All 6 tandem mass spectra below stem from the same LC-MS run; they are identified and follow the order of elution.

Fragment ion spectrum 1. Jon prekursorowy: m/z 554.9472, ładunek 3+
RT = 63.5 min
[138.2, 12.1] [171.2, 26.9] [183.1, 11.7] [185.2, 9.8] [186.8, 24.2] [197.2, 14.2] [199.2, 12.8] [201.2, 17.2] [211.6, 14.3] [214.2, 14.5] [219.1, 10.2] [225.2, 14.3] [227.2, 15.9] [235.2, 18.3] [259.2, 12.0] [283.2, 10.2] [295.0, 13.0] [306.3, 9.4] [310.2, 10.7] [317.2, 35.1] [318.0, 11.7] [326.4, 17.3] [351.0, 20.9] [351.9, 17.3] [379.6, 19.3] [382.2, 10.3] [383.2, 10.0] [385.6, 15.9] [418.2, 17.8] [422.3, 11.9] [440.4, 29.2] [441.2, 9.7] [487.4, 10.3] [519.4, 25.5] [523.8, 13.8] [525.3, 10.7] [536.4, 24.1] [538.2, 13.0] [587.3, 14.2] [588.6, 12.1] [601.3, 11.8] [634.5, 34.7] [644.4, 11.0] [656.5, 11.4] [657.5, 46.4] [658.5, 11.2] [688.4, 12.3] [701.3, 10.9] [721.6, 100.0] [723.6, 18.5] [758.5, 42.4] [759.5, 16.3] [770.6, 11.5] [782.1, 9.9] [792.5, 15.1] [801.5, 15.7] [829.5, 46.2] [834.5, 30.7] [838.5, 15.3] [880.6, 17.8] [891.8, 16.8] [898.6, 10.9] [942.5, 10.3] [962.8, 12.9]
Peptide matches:
  HSNTFGGGALSM[Oxidation]AVGLK | 99%
Chemical formula: C71H115N21O23S
Explained intensity: 40%
Bond coverage: 11 of 16
Organism: Deinococcus radiodurans
Precursor neutral mass: 1661.820 Da
Fragment annotation:
[138.2, 12.1] [?] [171.2, 26.9] [?] [183.1, 11.7] [?] [185.2, 9.8] [?] [186.8, 24.2] [?] [197.2, 14.2] [a2] [199.2, 12.8] [?] [201.2, 17.2] [?] [211.6, 14.3] [?] [214.2, 14.5] [?] [219.1, 10.2] [?] [225.2, 14.3] [b2] [227.2, 15.9] [?] [235.2, 18.3] [?] [259.2, 12.0] [?] [283.2, 10.2] [?] [295.0, 13.0] [?] [306.3, 9.4] [?] [310.2, 10.7] [?] [317.2, 35.1] [y3] [318.0, 11.7] [?] [326.4, 17.3] [?] [351.0, 20.9] [?] [351.9, 17.3] [?] [379.6, 19.3] [?] [382.2, 10.3] [?] [383.2, 10.0] [?] [385.6, 15.9] [?] [418.2, 17.8] [y8^2+] [422.3, 11.9] [b4-H2O] [440.4, 29.2] [b4] [441.2, 9.7] [?] [487.4, 10.3] [y5] [519.4, 25.5] [?] [523.8, 13.8] [?] [525.3, 10.7] [?] [536.4, 24.1] [?] [538.2, 13.0] [?] [587.3, 14.2] [b5] [588.6, 12.1] [?] [601.3, 11.8] [?] [634.5, 34.7] [y6] [644.4, 11.0] [b6] [656.5, 11.4] [?] [657.5, 46.4] [?] [658.5, 11.2] [?] [688.4, 12.3] [?] [701.3, 10.9] [b7] [721.6, 100.0] [y7] [723.6, 18.5] [?] [758.5, 42.4] [b8] [759.5, 16.3] [b8 isotope] [770.6, 11.5] [?] [782.1, 9.9] [?] [792.5, 15.1] [?] [801.5, 15.7] [?] [829.5, 46.2] [b9] [834.5, 30.7] [y8] [838.5, 15.3] [?] [880.6, 17.8] [?] [891.8, 16.8] [?] [898.6, 10.9] [?] [942.5, 10.3] [b10] [962.8, 12.9] [y10]

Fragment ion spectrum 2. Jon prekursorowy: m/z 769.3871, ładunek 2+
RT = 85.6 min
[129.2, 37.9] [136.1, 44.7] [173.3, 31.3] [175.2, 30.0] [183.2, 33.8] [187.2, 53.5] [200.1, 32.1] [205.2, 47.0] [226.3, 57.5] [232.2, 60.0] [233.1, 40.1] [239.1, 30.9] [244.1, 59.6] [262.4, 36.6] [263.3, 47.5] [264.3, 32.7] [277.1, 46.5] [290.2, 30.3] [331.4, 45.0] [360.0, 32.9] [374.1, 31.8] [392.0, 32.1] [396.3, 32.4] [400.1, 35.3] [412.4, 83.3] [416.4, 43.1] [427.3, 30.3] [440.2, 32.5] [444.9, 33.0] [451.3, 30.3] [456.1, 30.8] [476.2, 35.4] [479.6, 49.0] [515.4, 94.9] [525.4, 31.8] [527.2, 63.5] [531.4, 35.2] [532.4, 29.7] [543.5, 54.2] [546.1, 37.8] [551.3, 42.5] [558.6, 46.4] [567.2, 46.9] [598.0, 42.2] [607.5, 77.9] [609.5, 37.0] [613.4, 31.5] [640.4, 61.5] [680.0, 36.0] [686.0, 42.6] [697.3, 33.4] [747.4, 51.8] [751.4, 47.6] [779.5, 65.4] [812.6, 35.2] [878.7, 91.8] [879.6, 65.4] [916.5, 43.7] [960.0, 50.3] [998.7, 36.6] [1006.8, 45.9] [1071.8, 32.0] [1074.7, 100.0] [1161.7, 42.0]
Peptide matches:
  TMGELQVGDYVIGR | 99%
Chemical formula: C66H108N18O22S
Explained intensity: 21%
Bond coverage: 7 of 13
Organism: Deinococcus radiodurans
Precursor neutral mass: 1536.760 Da
Fragment annotation:
[129.2, 37.9] [?] [136.1, 44.7] [immonium Y] [173.3, 31.3] [?] [175.2, 30.0] [y1] [183.2, 33.8] [?] [187.2, 53.5] [?] [200.1, 32.1] [?] [205.2, 47.0] [a2] [226.3, 57.5] [?] [232.2, 60.0] [y2] [233.1, 40.1] [?] [239.1, 30.9] [?] [244.1, 59.6] [?] [262.4, 36.6] [a3] [263.3, 47.5] [?] [264.3, 32.7] [?] [277.1, 46.5] [?] [290.2, 30.3] [b3] [331.4, 45.0] [?] [360.0, 32.9] [?] [374.1, 31.8] [?] [392.0, 32.1] [?] [396.3, 32.4] [?] [400.1, 35.3] [?] [412.4, 83.3] [?] [416.4, 43.1] [?] [427.3, 30.3] [?] [440.2, 32.5] [?] [444.9, 33.0] [?] [451.3, 30.3] [?] [456.1, 30.8] [?] [476.2, 35.4] [?] [479.6, 49.0] [?] [515.4, 94.9] [?] [525.4, 31.8] [?] [527.2, 63.5] [?] [531.4, 35.2] [?] [532.4, 29.7] [?] [543.5, 54.2] [?] [546.1, 37.8] [?] [551.3, 42.5] [?] [558.6, 46.4] [?] [567.2, 46.9] [?] [598.0, 42.2] [?] [607.5, 77.9] [y5] [609.5, 37.0] [?] [613.4, 31.5] [?] [640.4, 61.5] [?] [680.0, 36.0] [?] [686.0, 42.6] [?] [697.3, 33.4] [?] [747.4, 51.8] [?] [751.4, 47.6] [?] [779.5, 65.4] [y7] [812.6, 35.2] [?] [878.7, 91.8] [y8] [879.6, 65.4] [y8 isotope] [916.5, 43.7] [?] [960.0, 50.3] [?] [998.7, 36.6] [?] [1006.8, 45.9] [y9] [1071.8, 32.0] [?] [1074.7, 100.0] [?] [1161.7, 42.0] [?]

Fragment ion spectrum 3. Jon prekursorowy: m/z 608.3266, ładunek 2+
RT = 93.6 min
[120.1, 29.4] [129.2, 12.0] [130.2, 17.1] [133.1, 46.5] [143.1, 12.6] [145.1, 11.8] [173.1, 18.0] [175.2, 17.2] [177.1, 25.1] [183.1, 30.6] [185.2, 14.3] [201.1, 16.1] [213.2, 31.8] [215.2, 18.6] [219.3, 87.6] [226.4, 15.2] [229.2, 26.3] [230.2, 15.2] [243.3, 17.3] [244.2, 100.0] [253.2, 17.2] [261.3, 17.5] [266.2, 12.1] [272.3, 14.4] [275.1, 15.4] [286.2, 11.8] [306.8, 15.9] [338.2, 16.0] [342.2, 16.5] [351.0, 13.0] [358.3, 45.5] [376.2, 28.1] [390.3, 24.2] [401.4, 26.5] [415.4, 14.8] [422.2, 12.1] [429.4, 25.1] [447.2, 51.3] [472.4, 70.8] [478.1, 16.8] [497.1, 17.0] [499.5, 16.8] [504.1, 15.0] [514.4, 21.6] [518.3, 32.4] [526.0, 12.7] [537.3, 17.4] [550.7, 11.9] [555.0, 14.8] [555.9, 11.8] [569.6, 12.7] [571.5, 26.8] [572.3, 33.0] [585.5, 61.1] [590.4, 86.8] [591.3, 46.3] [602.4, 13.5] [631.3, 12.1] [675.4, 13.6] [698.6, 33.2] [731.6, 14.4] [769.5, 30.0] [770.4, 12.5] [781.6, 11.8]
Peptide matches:
  [Gln->pyro-Glu]-QYTAAIIPMPK | 99%
Chemical formula: C57H90N12O15S
Explained intensity: 32%
Bond coverage: 7 of 10
Organism: Deinococcus radiodurans
Precursor neutral mass: 1214.639 Da
Fragment annotation:
[120.1, 29.4] [?] [129.2, 12.0] [y1-H2O] [130.2, 17.1] [y1-NH3] [133.1, 46.5] [?] [143.1, 12.6] [?] [145.1, 11.8] [?] [173.1, 18.0] [?] [175.2, 17.2] [?] [177.1, 25.1] [?] [183.1, 30.6] [?] [185.2, 14.3] [?] [201.1, 16.1] [?] [213.2, 31.8] [?] [215.2, 18.6] [?] [219.3, 87.6] [?] [226.4, 15.2] [?] [229.2, 26.3] [?] [230.2, 15.2] [?] [243.3, 17.3] [?] [244.2, 100.0] [y2] [253.2, 17.2] [?] [261.3, 17.5] [?] [266.2, 12.1] [?] [272.3, 14.4] [?] [275.1, 15.4] [b2] [286.2, 11.8] [?] [306.8, 15.9] [?] [338.2, 16.0] [?] [342.2, 16.5] [?] [351.0, 13.0] [?] [358.3, 45.5] [b3-H2O or y3-NH3] [376.2, 28.1] [b3] [390.3, 24.2] [?] [401.4, 26.5] [?] [415.4, 14.8] [?] [422.2, 12.1] [?] [429.4, 25.1] [?] [447.2, 51.3] [b4] [472.4, 70.8] [y4] [478.1, 16.8] [?] [497.1, 17.0] [?] [499.5, 16.8] [?] [504.1, 15.0] [?] [514.4, 21.6] [?] [518.3, 32.4] [b5] [526.0, 12.7] [?] [537.3, 17.4] [?] [550.7, 11.9] [?] [555.0, 14.8] [?] [555.9, 11.8] [?] [569.6, 12.7] [?] [571.5, 26.8] [?] [572.3, 33.0] [?] [585.5, 61.1] [y5] [590.4, 86.8] [?] [591.3, 46.3] [?] [602.4, 13.5] [?] [631.3, 12.1] [b6] [675.4, 13.6] [?] [698.6, 33.2] [y6] [731.6, 14.4] [?] [769.5, 30.0] [y7] [770.4, 12.5] [y7 isotope] [781.6, 11.8] [?]

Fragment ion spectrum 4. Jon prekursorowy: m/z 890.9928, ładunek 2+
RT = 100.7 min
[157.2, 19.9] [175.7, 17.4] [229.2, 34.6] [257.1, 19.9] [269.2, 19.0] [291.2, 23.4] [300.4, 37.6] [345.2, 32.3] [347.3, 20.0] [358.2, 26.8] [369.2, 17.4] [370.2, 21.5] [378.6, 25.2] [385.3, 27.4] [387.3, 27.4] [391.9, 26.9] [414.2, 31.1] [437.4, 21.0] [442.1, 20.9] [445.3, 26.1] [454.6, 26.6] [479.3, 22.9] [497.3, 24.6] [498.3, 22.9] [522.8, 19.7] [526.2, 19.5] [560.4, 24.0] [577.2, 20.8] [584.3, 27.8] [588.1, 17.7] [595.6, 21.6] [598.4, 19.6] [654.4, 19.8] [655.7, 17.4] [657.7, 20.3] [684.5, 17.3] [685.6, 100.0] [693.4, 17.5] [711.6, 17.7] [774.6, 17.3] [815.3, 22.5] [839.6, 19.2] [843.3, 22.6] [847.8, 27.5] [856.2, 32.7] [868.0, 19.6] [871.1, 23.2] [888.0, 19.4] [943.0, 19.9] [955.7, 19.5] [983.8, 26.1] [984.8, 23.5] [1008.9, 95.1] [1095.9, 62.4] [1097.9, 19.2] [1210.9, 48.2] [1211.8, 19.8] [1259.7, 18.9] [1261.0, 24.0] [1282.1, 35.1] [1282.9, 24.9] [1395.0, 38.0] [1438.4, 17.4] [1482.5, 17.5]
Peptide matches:
  DALSLADSPLLPAGTAIR | 99%
Chemical formula: C78H133N21O26
Explained intensity: 30%
Bond coverage: 8 of 17
Organism: Deinococcus radiodurans
Precursor neutral mass: 1779.971 Da
Fragment annotation:
[157.2, 19.9] [?] [175.7, 17.4] [?] [229.2, 34.6] [?] [257.1, 19.9] [?] [269.2, 19.0] [?] [291.2, 23.4] [?] [300.4, 37.6] [b3] [345.2, 32.3] [?] [347.3, 20.0] [?] [358.2, 26.8] [?] [369.2, 17.4] [?] [370.2, 21.5] [?] [378.6, 25.2] [?] [385.3, 27.4] [?] [387.3, 27.4] [b4] [391.9, 26.9] [?] [414.2, 31.1] [?] [437.4, 21.0] [?] [442.1, 20.9] [?] [445.3, 26.1] [?] [454.6, 26.6] [?] [479.3, 22.9] [?] [497.3, 24.6] [?] [498.3, 22.9] [?] [522.8, 19.7] [?] [526.2, 19.5] [?] [560.4, 24.0] [?] [577.2, 20.8] [?] [584.3, 27.8] [?] [588.1, 17.7] [?] [595.6, 21.6] [?] [598.4, 19.6] [?] [654.4, 19.8] [?] [655.7, 17.4] [?] [657.7, 20.3] [?] [684.5, 17.3] [?] [685.6, 100.0] [y7] [693.4, 17.5] [?] [711.6, 17.7] [?] [774.6, 17.3] [?] [815.3, 22.5] [?] [839.6, 19.2] [?] [843.3, 22.6] [?] [847.8, 27.5] [?] [856.2, 32.7] [?] [868.0, 19.6] [?] [871.1, 23.2] [?] [888.0, 19.4] [?] [943.0, 19.9] [?] [955.7, 19.5] [?] [983.8, 26.1] [b10] [984.8, 23.5] [?] [1008.9, 95.1] [y10] [1095.9, 62.4] [y11] [1097.9, 19.2] [?] [1210.9, 48.2] [y12] [1211.8, 19.8] [y12 isotope] [1259.7, 18.9] [?] [1261.0, 24.0] [?] [1282.1, 35.1] [y13] [1282.9, 24.9] [y13 isotope] [1395.0, 38.0] [y14] [1438.4, 17.4] [?] [1482.5, 17.5] [?]

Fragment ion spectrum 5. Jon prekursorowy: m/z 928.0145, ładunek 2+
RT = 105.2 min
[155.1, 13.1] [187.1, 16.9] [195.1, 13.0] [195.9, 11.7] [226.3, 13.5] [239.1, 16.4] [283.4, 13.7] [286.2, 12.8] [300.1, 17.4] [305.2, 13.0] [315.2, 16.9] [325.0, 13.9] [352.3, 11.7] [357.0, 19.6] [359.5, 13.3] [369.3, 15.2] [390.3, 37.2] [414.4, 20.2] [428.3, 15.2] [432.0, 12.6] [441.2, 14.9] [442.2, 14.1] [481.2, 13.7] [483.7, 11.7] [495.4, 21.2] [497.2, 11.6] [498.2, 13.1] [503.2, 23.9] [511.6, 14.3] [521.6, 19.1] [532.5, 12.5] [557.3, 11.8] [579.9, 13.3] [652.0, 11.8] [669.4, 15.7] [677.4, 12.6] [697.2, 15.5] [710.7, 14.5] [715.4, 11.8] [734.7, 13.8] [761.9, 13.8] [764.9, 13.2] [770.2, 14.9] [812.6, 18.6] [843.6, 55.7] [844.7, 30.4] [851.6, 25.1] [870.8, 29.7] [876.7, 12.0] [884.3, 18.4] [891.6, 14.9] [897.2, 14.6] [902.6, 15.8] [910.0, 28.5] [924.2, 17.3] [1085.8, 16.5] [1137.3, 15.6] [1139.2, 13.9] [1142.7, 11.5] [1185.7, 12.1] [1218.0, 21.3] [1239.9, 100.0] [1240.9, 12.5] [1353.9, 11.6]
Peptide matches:
  IIEFLPSVIPGADADAVK | 90%
Chemical formula: C86H139N19O26
Explained intensity: 20%
Bond coverage: 3 of 17
Organism: Deinococcus radiodurans
Precursor neutral mass: 1854.014 Da
Fragment annotation:
[155.1, 13.1] [?] [187.1, 16.9] [?] [195.1, 13.0] [?] [195.9, 11.7] [?] [226.3, 13.5] [?] [239.1, 16.4] [?] [283.4, 13.7] [?] [286.2, 12.8] [?] [300.1, 17.4] [?] [305.2, 13.0] [?] [315.2, 16.9] [?] [325.0, 13.9] [?] [352.3, 11.7] [?] [357.0, 19.6] [?] [359.5, 13.3] [?] [369.3, 15.2] [?] [390.3, 37.2] [?] [414.4, 20.2] [?] [428.3, 15.2] [?] [432.0, 12.6] [?] [441.2, 14.9] [?] [442.2, 14.1] [?] [481.2, 13.7] [?] [483.7, 11.7] [?] [495.4, 21.2] [?] [497.2, 11.6] [?] [498.2, 13.1] [?] [503.2, 23.9] [y5 or b4] [511.6, 14.3] [?] [521.6, 19.1] [?] [532.5, 12.5] [?] [557.3, 11.8] [?] [579.9, 13.3] [?] [652.0, 11.8] [?] [669.4, 15.7] [?] [677.4, 12.6] [?] [697.2, 15.5] [?] [710.7, 14.5] [?] [715.4, 11.8] [?] [734.7, 13.8] [?] [761.9, 13.8] [?] [764.9, 13.2] [?] [770.2, 14.9] [?] [812.6, 18.6] [?] [843.6, 55.7] [y9] [844.7, 30.4] [y9 isotope] [851.6, 25.1] [?] [870.8, 29.7] [?] [876.7, 12.0] [?] [884.3, 18.4] [?] [891.6, 14.9] [?] [897.2, 14.6] [?] [902.6, 15.8] [?] [910.0, 28.5] [?] [924.2, 17.3] [?] [1085.8, 16.5] [?] [1137.3, 15.6] [?] [1139.2, 13.9] [?] [1142.7, 11.5] [y12] [1185.7, 12.1] [?] [1218.0, 21.3] [?] [1239.9, 100.0] [y13] [1240.9, 12.5] [y13 isotope] [1353.9, 11.6] [?]

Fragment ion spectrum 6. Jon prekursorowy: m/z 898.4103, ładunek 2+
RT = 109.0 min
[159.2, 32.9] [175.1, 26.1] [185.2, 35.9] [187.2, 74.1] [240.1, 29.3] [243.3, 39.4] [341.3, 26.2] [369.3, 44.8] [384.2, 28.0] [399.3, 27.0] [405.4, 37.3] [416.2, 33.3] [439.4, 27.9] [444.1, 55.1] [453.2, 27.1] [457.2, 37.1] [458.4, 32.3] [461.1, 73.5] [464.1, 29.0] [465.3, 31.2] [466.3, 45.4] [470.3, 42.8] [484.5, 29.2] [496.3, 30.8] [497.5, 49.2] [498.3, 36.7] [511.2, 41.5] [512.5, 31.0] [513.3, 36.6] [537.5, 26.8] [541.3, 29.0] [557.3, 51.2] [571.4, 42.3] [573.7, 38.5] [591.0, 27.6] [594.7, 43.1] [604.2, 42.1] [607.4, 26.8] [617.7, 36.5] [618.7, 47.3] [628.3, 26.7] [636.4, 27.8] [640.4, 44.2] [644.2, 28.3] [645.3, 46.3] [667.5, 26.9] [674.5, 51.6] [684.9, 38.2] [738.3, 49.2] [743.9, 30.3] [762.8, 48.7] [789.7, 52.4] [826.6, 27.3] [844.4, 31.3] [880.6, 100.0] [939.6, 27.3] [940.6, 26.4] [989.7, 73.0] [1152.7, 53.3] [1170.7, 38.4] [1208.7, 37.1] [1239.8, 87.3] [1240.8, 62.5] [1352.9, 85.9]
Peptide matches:
  AGEWISYAEDALEEGR | 90%
Chemical formula: C78H114N20O29
Explained intensity: 26%
Bond coverage: 7 of 15
Organism: Deinococcus radiodurans
Precursor neutral mass: 1794.806 Da
Fragment annotation:
[159.2, 32.9] [immonium W] [175.1, 26.1] [y1] [185.2, 35.9] [?] [187.2, 74.1] [?] [240.1, 29.3] [b3-H2O] [243.3, 39.4] [?] [341.3, 26.2] [?] [369.3, 44.8] [?] [384.2, 28.0] [?] [399.3, 27.0] [?] [405.4, 37.3] [?] [416.2, 33.3] [?] [439.4, 27.9] [?] [444.1, 55.1] [b4] [453.2, 27.1] [?] [457.2, 37.1] [?] [458.4, 32.3] [?] [461.1, 73.5] [?] [464.1, 29.0] [?] [465.3, 31.2] [?] [466.3, 45.4] [?] [470.3, 42.8] [?] [484.5, 29.2] [?] [496.3, 30.8] [?] [497.5, 49.2] [?] [498.3, 36.7] [?] [511.2, 41.5] [?] [512.5, 31.0] [?] [513.3, 36.6] [?] [537.5, 26.8] [?] [541.3, 29.0] [?] [557.3, 51.2] [b5] [571.4, 42.3] [?] [573.7, 38.5] [?] [591.0, 27.6] [?] [594.7, 43.1] [?] [604.2, 42.1] [?] [607.4, 26.8] [?] [617.7, 36.5] [?] [618.7, 47.3] [?] [628.3, 26.7] [?] [636.4, 27.8] [?] [640.4, 44.2] [?] [644.2, 28.3] [b6] [645.3, 46.3] [?] [667.5, 26.9] [?] [674.5, 51.6] [y6] [684.9, 38.2] [?] [738.3, 49.2] [?] [743.9, 30.3] [?] [762.8, 48.7] [?] [789.7, 52.4] [y7] [826.6, 27.3] [?] [844.4, 31.3] [?] [880.6, 100.0] [?] [939.6, 27.3] [?] [940.6, 26.4] [?] [989.7, 73.0] [y9] [1152.7, 53.3] [y10] [1170.7, 38.4] [?] [1208.7, 37.1] [?] [1239.8, 87.3] [y11] [1240.8, 62.5] [y11 isotope] [1352.9, 85.9] [y12]

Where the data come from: Sampled organism(s): Deinococcus radiodurans R1 = ATCC 13939 = DSM 20539. Lysates were pulled down with biotinylated 8-oxoG or unmodified 24-mer RNA on streptavidin beads and eluted with high salt. The eluate was run briefly into SDS-PAGE and digested with trypsin in-gel. LC-MS/MS on Orbitrap, with Sequest HT spectral counting. The sample: strain: R1 (ATCC 13939); material: whole-cell lysate; genotype: wild type; treatment: 8-oxoG-modified RNA bait; medium: TGY; time: harvested at OD600 0.8; extract: RNA affinity pull-down eluate. Protease: trypsin. MS2 fragmentation method: HCD. Fragment masses are of low resolution, good to about 0.5 m/z.